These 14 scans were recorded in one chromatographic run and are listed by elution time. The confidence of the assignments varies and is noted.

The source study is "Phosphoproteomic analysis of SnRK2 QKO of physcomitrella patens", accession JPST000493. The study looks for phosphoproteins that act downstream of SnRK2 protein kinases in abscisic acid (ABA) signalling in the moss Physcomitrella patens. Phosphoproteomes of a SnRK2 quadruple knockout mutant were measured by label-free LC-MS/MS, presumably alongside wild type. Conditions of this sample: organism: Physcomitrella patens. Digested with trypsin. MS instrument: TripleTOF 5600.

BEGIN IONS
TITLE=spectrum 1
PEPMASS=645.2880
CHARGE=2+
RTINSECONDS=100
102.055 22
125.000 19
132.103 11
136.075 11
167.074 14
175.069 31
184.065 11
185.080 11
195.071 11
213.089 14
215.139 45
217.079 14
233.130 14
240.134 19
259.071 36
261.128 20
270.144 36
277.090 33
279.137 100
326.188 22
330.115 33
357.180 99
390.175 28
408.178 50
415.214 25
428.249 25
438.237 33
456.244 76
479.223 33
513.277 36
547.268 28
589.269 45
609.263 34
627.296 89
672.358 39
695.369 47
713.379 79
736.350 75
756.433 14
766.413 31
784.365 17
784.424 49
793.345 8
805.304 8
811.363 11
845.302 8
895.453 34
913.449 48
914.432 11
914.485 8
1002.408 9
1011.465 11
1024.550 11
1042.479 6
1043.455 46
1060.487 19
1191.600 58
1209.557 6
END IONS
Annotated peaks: y1 +L at 132.103, y2 +M[+15.9949] at 279.137, y3 +E at 408.178, y4 +A at 479.223, y7 +GSL at 736.350, y9 +S[+79.9663]V at 1002.408, b2 +SS at 175.069, b8 at 811.363, y2-CH4SO at 215.139, y2-H2O at 261.128, y3-H2O at 390.175, y7-CH4SO at 672.358, b3-H2O at 270.144, b4-H3PO4 at 357.180, b5-H3PO4 at 456.244, b8-H3PO4 at 713.379, b8-H2O at 793.345, b9-H3PO4 at 784.424, b10-H3PO4 at 913.449, b11-H3PO4 at 1060.487, Imm-E at 102.055
Interpretation: SSLS[+79.9663]VGSLAEM[+15.9949]L (moderate, 75%); alternatively SS[+79.9663]LSVGSLAEM[+15.9949]L (very low, 10%); alternatively S[+79.9663]SLSVGSLAEM[+15.9949]L (very low, 10%)
The doubt is over which residue is modified.

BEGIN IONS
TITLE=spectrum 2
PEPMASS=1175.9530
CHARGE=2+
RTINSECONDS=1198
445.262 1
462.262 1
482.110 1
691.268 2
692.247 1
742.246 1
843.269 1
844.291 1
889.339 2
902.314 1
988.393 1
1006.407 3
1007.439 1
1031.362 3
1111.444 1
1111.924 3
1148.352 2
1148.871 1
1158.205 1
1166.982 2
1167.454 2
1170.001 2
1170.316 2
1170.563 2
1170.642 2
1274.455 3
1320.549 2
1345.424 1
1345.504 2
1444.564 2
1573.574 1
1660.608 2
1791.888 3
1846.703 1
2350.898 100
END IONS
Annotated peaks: y4 at 742.246, y7 +STT at 1031.362, y9 +NE at 1274.455, y10 +A at 1345.504, y11 +V at 1444.564, y12 +E at 1573.574, y13 +S at 1660.608, y15 +SV at 1846.703, b7 at 691.268, b10 +SEV at 1006.407, b13 +ANE at 1320.549, b9-H2O at 889.339, b10-H2O at 988.393, p-NH3^2+ at 1167.454, p at 2350.898
Interpretation: GQM[+15.9949]GDSVSEVANESTTC[+305.0682]SDL (very low, 35%)

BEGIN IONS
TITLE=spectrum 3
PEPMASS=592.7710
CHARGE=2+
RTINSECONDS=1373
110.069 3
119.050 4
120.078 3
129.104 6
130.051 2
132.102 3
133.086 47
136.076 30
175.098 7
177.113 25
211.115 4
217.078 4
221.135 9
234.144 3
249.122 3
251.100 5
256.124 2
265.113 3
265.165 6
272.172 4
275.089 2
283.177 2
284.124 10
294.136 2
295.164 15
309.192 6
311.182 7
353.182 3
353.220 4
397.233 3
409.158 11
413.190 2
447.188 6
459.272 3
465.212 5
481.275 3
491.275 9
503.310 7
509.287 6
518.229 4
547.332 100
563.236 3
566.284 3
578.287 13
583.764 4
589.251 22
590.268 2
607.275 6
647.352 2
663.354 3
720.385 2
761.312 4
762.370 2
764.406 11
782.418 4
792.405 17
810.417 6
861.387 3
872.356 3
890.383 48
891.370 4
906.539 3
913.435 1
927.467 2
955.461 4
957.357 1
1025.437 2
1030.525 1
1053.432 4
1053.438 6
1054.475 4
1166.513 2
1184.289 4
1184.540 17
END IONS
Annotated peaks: y1 +L at 132.102, y2 +Y at 295.164, y5 +PGE at 578.287, b3 +ART[+79.9663] at 409.158, b8 at 890.383, b9 +Y at 1053.438, b2-NH3 at 211.115, b3-H3PO4 at 311.182, b5-H3PO4 at 509.287, b5-H2O at 589.251, b7-H3PO4 at 663.354, b8-H3PO4 at 792.405, b8-H2O at 872.356, b9-H3PO4 at 955.461, b9-H2O^2+ at 518.229, p-H2O^2+ at 583.764, p at 1184.540, internal PGE at 284.124, internal PTPG at 353.182, internal PGEY at 447.188, Imm-Y at 136.076
Interpretation: ART[+79.9663]PTPGEYL (very high, 98%)
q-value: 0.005 | Peptide ends: one end was not made by the enzyme

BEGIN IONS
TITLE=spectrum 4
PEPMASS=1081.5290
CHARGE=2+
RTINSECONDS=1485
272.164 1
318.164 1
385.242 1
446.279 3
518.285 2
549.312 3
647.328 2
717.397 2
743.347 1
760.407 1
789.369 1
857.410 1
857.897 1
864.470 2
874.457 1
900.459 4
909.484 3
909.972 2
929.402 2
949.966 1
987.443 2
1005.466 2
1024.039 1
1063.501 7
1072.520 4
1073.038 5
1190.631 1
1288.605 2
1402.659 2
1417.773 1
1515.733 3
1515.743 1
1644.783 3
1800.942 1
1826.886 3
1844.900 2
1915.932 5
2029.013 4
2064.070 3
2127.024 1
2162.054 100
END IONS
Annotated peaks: y3 +ALD at 318.164, y5 +SL at 518.285, y6 +E at 647.328, y7 +L at 760.407, y8 +N at 874.457, b5 at 549.312, b7 +PA at 717.397, b8 +F at 864.470, b12 at 1288.605, b13 +N at 1402.659, b14 +L at 1515.733, b15 +E at 1644.783, b17 +SL at 1844.900, b18 +A at 1915.932, b19 +L at 2029.013, y8-NH3 at 857.410, y15-H3PO4 at 1515.743, b12-H3PO4 at 1190.631, b14-H3PO4 at 1417.773, b16-NH3^2+ at 857.897, b17-H2O at 1826.886, b18-H3PO4^2+ at 909.484, b18-NH3^2+ at 949.966, p-H2O^2+ at 1072.520, p at 2162.054, internal SLAL at 385.242
Interpretation: LNIHAPAFGS[+79.9663]TVNLESLALD (high, 85%); alternatively LNIHAPAFGST[+79.9663]VNLESLALD (very low, 15%)
The doubt is over which residue is modified.
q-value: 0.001 | Peptide ends: one end was not made by the enzyme

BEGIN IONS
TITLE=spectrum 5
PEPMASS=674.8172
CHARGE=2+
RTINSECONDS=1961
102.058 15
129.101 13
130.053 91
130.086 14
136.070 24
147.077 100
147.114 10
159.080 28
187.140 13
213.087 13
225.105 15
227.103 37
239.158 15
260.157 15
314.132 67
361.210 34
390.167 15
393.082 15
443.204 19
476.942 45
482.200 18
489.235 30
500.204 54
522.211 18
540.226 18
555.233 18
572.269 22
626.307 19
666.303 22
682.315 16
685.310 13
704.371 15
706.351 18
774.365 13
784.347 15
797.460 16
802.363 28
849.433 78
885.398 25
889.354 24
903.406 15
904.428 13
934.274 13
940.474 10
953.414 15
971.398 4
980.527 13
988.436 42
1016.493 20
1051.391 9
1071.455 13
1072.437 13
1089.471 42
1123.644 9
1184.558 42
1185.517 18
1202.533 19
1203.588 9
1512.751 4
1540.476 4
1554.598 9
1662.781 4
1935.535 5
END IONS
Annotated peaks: y1 +Q at 147.077, y2 +I at 260.157, y3 +T at 361.210, y7 at 849.433, b5 at 500.204, b8 +PEY at 889.354, b9 +V at 988.436, b10 +T at 1089.471, b10-H2O at 1071.455, b11-H2O at 1184.558, p-NH3^2+ at 666.303, internal PDT at 314.132, internal PEY at 390.167, internal PEYV at 489.235
Interpretation: DAPDTPEYVTIQ (moderate, 80%)

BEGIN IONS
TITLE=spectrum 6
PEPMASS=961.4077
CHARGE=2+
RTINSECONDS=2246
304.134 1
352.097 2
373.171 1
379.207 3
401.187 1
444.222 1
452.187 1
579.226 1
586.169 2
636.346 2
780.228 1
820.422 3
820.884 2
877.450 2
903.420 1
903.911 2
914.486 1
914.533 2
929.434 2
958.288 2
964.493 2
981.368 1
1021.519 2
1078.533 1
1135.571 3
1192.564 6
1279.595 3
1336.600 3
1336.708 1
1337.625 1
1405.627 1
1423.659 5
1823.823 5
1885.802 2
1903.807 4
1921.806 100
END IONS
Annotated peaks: y3 +FGR at 379.207, y6 +GSL at 636.346, y8 +PS at 820.422, y9 +G at 877.450, y10 +S at 964.493, y11 +G at 1021.519, y12 +G at 1078.533, y13 +G at 1135.571, y14 +G at 1192.564, y15 +S at 1279.595, y16 +G at 1336.600, y17 +S at 1423.659, b3 +PS[+79.9663]S at 352.097, y17-H2O at 1405.627, y19-NH3^2+ at 820.884, b4-H3PO4 at 401.187, p at 1921.806
Interpretation: PS[+79.9663]SFSGSGGGGSGPSGSLFGR (low, 55%); alternatively PSS[+79.9663]FSGSGGGGSGPSGSLFGR (low, 40%)
The doubt is over which residue is modified.

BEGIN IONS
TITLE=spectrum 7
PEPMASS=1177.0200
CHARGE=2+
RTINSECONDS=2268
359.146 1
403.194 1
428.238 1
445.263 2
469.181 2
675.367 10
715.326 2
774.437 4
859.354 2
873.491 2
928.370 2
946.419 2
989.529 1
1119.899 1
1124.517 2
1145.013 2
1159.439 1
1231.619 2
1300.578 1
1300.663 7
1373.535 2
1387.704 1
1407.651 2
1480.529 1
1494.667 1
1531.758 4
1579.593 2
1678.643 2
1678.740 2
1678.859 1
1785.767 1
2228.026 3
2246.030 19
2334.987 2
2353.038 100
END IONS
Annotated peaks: y6 at 675.367, y7 +V at 774.437, y8 +V at 873.491, y11 +NED at 1231.619, b13 at 1480.529, b14 +V at 1579.593, b15 +V at 1678.643, b4-H2O at 403.194
Interpretation: VFSSM[+31.9898]FGSSC[+57.0215]NEDVVTEQVAK (very low, 35%)

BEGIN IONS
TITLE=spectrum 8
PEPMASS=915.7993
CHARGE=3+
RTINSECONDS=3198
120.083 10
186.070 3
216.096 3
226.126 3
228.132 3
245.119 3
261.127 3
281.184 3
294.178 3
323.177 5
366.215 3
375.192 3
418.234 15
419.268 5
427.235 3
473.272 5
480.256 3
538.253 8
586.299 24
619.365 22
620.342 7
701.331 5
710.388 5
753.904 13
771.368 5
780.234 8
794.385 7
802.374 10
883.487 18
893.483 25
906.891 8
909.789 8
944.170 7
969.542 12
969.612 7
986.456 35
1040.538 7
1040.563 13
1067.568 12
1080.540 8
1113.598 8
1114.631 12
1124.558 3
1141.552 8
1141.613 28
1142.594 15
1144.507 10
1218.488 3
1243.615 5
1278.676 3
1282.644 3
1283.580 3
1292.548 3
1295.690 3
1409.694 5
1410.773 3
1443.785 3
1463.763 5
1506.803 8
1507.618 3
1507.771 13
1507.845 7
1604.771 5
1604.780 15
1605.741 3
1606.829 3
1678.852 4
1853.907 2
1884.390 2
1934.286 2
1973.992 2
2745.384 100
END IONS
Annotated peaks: y3 +PLH at 366.215, y5 +PR at 619.365, y11 at 1282.644, y13 +PQ at 1507.771, y14 +P at 1604.780, y19^2+ at 1080.540, b6 at 586.299, b9 +PPI at 893.483, b10 +F at 1040.563, b11 +T at 1141.613, b14 +PPQ at 1463.763, b16 +SQ at 1678.852, y14-H3PO4 at 1506.803, y14-H3PO4^2+ at 753.904, y14-NH3^2+ at 794.385, y21-H2O^2+ at 1142.594, b11-NH3 at 1124.558, p-H2O^3+ at 909.789, p at 2745.384, Imm-F at 120.083
Interpretation: RTGEAAPPIFTPPQSQPLAS[+79.9663]PRPLH (high, 90%)
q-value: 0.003 | Peptide ends: one end was not made by the enzyme

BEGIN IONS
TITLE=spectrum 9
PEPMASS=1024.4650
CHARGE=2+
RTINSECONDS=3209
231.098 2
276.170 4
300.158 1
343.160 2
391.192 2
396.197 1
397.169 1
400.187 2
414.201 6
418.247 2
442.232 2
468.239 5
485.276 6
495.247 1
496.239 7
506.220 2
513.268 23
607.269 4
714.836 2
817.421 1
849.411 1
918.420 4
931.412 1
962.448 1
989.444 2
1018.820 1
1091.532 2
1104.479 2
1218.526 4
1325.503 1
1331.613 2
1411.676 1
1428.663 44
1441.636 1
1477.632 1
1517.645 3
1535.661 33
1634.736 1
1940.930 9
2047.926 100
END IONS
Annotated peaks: y2 +TR at 276.170, y3 +D at 391.192, y4 +D at 506.220, y5 +T at 607.269, y7 +EI at 849.411, y13 at 1535.661, y14 +V at 1634.736, b3 +ADL at 300.158, b4 +N at 414.201, b5 +V at 513.268, b13 at 1441.636, y13-H2O at 1517.645, b4-NH3 at 397.169, b5-H2O at 495.247, b5-NH3 at 496.239, a5 at 485.276, p at 2047.926, internal DLN at 343.160, internal DLNV at 442.232
Interpretation: ADLNVP[+15.9949]LNDAC[+57.0215]EITDDTR (very low, 35%)

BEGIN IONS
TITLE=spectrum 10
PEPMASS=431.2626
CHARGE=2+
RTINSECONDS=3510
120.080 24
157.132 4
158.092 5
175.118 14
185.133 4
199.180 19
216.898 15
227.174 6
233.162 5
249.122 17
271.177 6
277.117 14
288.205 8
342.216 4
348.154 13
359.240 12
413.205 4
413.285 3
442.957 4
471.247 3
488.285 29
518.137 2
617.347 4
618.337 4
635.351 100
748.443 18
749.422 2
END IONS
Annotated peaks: y1 +R at 175.118, y2 +L at 288.205, y3 +A at 359.240, y4 +E at 488.285, y5 +F at 635.351, y6 +L at 748.443, b2 +LL at 227.174, y1-NH3 at 158.092, y2-NH3 at 271.177, y3-NH3 at 342.216, y4-NH3 at 471.247, y5-H2O at 617.347, y5-NH3 at 618.337, a2 at 199.180, internal FE-CO at 249.122, internal FE at 277.117, internal FEA at 348.154, Imm-F at 120.080
Interpretation: LLFEALR (very high, 99%)
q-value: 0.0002

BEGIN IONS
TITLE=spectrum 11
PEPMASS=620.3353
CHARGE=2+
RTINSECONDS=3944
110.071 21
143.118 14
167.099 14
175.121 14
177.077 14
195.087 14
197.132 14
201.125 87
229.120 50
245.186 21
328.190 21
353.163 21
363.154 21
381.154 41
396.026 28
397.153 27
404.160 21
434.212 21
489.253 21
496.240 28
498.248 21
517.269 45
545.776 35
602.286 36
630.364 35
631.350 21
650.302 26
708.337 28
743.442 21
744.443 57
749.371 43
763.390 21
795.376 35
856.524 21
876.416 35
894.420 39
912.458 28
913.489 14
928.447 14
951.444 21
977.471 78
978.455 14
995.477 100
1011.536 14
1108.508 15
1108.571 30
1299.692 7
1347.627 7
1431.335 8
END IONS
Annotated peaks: y2 +IL at 245.186, y10 at 1011.536, b2 +DL at 229.120, b3 +V at 328.190, b7 at 708.337, b8 +S at 795.376, b9 +V at 894.420, b10 +T at 995.477, b10^2+ at 498.248, b11 +I at 1108.571, b5-H2O at 496.240, b9-H2O at 876.416, b10-H2O at 977.471, b11-H2O^2+ at 545.776, a2 at 201.125, internal DAGH at 381.154, Imm-H at 110.071
Interpretation: DLVDAGHSVTIL (very high, 98%)
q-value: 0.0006 | Peptide ends: one end was not made by the enzyme

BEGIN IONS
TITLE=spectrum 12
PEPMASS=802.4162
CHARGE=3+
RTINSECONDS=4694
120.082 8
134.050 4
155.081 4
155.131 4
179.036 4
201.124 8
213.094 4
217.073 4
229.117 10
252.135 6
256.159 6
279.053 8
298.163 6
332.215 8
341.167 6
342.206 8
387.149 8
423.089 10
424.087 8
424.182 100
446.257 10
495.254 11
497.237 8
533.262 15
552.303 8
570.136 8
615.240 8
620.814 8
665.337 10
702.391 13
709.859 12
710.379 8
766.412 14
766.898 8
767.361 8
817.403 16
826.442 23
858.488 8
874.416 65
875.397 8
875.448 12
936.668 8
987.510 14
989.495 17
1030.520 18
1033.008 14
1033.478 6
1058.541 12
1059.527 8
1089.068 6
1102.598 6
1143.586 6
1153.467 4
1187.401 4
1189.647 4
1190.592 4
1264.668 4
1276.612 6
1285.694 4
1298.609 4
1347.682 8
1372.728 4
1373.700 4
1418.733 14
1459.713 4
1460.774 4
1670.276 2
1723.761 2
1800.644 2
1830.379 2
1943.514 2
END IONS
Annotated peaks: y4 at 446.257, y7 +ANA at 702.391, y8 +D at 817.403, y9 +G at 874.416, y10 +L at 987.510, y11 +A at 1058.541, b7 at 826.442, b8 +Y at 989.495, b8^2+ at 495.254, b9 +L at 1102.598, b12 +SSA at 1347.682, b13 +A at 1418.733, b13^2+ at 709.859, b14^2+ +L at 766.412, b5-NH3 at 552.303, b12-H2O^2+ at 665.337
Interpretation: RVQ[+0.9840]LAEQYLSSAALGDANADAIK (low, 45%); alternatively RVQLAEQ[+0.9840]YLSSAALGDANADAIK (low, 40%)
The doubt is over which residue is modified.

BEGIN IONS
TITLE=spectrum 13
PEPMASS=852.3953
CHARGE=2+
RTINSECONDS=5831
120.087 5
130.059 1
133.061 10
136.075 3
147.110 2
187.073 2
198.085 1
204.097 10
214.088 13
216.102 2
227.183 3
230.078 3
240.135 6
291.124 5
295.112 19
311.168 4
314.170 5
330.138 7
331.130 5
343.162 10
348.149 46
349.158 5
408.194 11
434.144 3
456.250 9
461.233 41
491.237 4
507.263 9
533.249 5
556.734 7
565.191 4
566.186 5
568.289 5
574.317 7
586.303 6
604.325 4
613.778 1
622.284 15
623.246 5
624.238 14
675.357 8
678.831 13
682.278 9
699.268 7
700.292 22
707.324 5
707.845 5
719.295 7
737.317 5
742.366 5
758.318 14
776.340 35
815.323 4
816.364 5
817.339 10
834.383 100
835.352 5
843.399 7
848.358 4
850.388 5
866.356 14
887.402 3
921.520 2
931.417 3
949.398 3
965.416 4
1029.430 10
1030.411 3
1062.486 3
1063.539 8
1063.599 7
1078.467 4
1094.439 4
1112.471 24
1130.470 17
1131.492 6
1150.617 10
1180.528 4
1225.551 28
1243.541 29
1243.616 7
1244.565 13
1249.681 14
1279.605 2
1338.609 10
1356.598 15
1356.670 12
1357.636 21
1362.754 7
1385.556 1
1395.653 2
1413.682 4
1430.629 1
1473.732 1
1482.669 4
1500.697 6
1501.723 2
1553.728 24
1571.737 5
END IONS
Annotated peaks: y1 +N at 133.061, y2 +A at 204.097, y3 +S at 291.124, y4 +G at 348.149, y5 +I at 461.233, y6 +I at 574.317, y7 +T at 675.357, b2 +FM[+15.9949] at 295.112, b3 +I at 408.194, b4 +V at 507.263, b5 +D at 622.284, b6 +D at 737.317, b7 +E at 866.356, b8 +Y at 1029.430, b9 +T at 1130.470, b10 +I at 1243.541, b12 +IG at 1413.682, b13 +S at 1500.697, b14 +A at 1571.737, y2-NH3 at 187.073, y4-H2O at 330.138, y4-NH3 at 331.130, b6-H2O at 719.295, b7-H2O at 848.358, b8-CH4SO at 965.416, b9-H2O at 1112.471, b10-H2O at 1225.551, b11-H2O at 1338.609, b12-H2O at 1395.653, b13-H2O at 1482.669, b14-H2O at 1553.728, p-H2O^2+ at 843.399, Imm-Y at 136.075
Interpretation: FM[+15.9949]IVDDEYTIIGSAN (very high, 99%)
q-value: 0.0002 | Peptide ends: one end was not made by the enzyme

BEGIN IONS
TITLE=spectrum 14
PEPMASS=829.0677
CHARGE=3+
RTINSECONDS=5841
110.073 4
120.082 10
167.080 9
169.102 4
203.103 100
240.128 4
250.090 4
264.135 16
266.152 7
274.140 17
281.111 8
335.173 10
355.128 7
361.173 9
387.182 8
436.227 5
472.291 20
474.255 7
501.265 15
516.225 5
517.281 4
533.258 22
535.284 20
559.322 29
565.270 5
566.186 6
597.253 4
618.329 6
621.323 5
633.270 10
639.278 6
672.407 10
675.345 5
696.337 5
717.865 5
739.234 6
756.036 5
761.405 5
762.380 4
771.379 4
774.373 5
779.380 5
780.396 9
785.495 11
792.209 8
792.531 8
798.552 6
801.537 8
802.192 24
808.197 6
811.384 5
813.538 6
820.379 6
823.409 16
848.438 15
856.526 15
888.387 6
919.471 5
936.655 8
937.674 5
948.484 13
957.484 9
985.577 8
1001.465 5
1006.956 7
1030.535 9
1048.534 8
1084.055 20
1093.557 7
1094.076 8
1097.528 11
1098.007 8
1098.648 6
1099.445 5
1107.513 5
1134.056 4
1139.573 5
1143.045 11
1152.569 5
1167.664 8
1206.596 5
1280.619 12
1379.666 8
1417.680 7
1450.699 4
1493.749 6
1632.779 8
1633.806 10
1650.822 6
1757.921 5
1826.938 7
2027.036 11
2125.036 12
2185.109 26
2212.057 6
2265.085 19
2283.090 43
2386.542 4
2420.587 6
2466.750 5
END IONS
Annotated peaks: y2 +PS at 203.103, y3 +A at 274.140, y4 +S at 361.173, y5 +I at 474.255, y11 at 1139.573, y22^2+ at 1143.045, b6 at 633.270, b20 at 2125.036, b21 +S at 2212.057, b22 +A at 2283.090, y12-NH3^2+ at 618.329, y15-H2O^2+ at 761.405, b6-H3PO4 at 535.284, b11-H3PO4 at 1048.534, b19-H3PO4^2+ at 957.484, b20-H3PO4 at 2027.036, b21-H2O^2+ at 1097.528, b21-NH3^2+ at 1098.007, b22-H3PO4 at 2185.109, b22-H2O at 2265.085, internal PPA at 266.152, Imm-H at 110.073
Interpretation: SLS[+79.9663]PPAPDTLSSITEAHQVISAPS (low, 55%); alternatively S[+79.9663]LSPPAPDTLSSITEAHQVISAPS (very low, 20%); alternatively SLSPPAPDTLS[+79.9663]SITEAHQVISAPS (very low, 10%)
The doubt is over which residue is modified.